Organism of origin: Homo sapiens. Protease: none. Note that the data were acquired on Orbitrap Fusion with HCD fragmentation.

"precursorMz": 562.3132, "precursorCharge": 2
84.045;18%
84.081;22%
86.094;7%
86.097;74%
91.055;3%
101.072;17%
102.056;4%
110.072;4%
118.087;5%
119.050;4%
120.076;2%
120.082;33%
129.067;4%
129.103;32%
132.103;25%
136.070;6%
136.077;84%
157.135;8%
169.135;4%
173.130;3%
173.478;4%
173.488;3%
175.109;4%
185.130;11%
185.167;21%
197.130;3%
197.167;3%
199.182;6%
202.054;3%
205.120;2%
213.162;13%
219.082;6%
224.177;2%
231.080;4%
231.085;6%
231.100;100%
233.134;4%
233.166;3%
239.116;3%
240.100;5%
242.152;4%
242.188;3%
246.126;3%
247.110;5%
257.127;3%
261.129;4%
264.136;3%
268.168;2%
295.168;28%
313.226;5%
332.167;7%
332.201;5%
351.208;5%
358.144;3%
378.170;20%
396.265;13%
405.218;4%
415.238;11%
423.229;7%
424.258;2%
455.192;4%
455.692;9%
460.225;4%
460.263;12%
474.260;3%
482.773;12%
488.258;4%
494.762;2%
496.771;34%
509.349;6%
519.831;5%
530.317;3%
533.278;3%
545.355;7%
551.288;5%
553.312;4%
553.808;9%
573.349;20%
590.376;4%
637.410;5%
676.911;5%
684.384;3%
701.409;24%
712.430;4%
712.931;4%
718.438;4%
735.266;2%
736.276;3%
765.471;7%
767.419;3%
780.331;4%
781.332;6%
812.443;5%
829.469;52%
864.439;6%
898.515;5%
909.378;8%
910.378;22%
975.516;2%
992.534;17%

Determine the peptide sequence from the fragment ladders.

Precursor neutral mass is 1122.612 Da (m/z 562.3132, charge state 2+).

In the y series, reading runs from the C-terminus and begins at water plus a proton (19.018):
y1 132.103: +113.085 = L/I
y2 295.168: +163.065 = Y
y3 423.229: +128.061 = Q
y4 551.288: +128.059 = Q
Going from the last y ion to the whole peptide (MH+): 572.33 = residues not identified by this step

b series read N-terminus first; origin at a proton (1.007):
b2 242.188: +241.181 = a gap that could be K + L/I
b3 313.226: +71.038 = A
b4 460.263: +147.037 = M(+15.99)
b5 573.349: +113.086 = L/I
b6 701.409: +128.060 = Q
b7 829.469: +128.060 = Q
b8 992.534: +163.065 = Y
From the last b ion to the whole peptide (MH+ - H2O): 113.07 = L/I

So far the sequence reads [gap 241.181]AM(+15.99)LQQYL, with masses in place of the unread parts. Each L may be isoleucine.

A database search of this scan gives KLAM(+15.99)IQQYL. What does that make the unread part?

The gap of 241.181 is KL, calculated 241.179.
Whole peptide: calculated 1122.611 Da, measured 1122.612.

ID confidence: 99%
What each peak is:
84.045 → immonium Q-NH3
84.081 → immonium K-NH3
86.097 → immonium L/I
101.072 → immonium Q
132.103 → y1
136.077 → immonium Y
157.135 → LA-CO internal
185.130 → LA internal
219.082 → AM(+15.99) internal
224.177 → b2-H2O
233.134 → M(+15.99)I-CO internal
242.152 → IQ internal
242.188 → b2
257.127 → QQ internal
261.129 → M(+15.99)I internal
295.168 → y2
313.226 → b3
332.167 → LAM(+15.99) internal
351.208 → b6^2+
396.265 → b4-CH4SO
405.218 → y3-H2O
415.238 → b7^2+
423.229 → y3
460.225 → AM(+15.99)IQ internal
460.263 → b4
488.258 → b8-NH3^2+
496.771 → b8^2+
509.349 → b5-CH4SO
530.317 → prec-CH4SO^2+
533.278 → y4-H2O
545.355 → a5
551.288 → y4
553.312 → prec-H2O^2+
553.808 → prec-NH3^2+
573.349 → b5
637.410 → b6-CH4SO
684.384 → b6-NH3
701.409 → b6
765.471 → b7-CH4SO
812.443 → b7-NH3
829.469 → b7
975.516 → b8-NH3
992.534 → b8